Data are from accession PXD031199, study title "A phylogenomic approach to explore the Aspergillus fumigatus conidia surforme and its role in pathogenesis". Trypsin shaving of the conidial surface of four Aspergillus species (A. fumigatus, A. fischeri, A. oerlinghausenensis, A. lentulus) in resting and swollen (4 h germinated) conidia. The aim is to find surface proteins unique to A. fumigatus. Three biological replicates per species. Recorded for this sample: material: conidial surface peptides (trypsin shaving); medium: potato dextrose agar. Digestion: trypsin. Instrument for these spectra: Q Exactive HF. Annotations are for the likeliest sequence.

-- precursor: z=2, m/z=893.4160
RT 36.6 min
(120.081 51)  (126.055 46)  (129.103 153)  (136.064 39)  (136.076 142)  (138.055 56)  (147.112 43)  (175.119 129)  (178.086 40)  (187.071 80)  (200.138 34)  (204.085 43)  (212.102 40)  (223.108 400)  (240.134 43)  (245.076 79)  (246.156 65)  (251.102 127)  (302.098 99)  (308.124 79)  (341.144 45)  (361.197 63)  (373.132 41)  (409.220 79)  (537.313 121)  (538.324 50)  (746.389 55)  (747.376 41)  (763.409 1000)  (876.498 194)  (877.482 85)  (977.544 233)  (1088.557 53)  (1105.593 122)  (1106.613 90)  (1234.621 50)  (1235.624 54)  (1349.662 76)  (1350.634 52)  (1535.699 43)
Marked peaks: immonium Y 136.076, y1+ 175.119, int(GE) 187.071, a2+ 223.108, int(ED) 245.076, y2+ 246.156, b2+ 251.102, int(GED) 302.098, b3+ 308.124, int(DEQ) 373.132, y3+ 409.220, y4+ 537.313, y6-NH3+ 746.389, y6+ 763.409, y7+ 876.498, y8+ 977.544, y9-NH3+ 1088.557, y9+ 1105.593, y11+ 1349.662
Putative peptide: SYGEDEQTIPEKYAR
Posterior probability: 0.99
Close rivals: nothing close
Modified residues: none | Formula: C77H116N20O29 | Error: -2.4 ppm | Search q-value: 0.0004 | Neutral mass: 1784.817 Da | Specificity: one end was not made by the enzyme | Stretches of unproven order: S1-Y2, D5-E6, P10-E11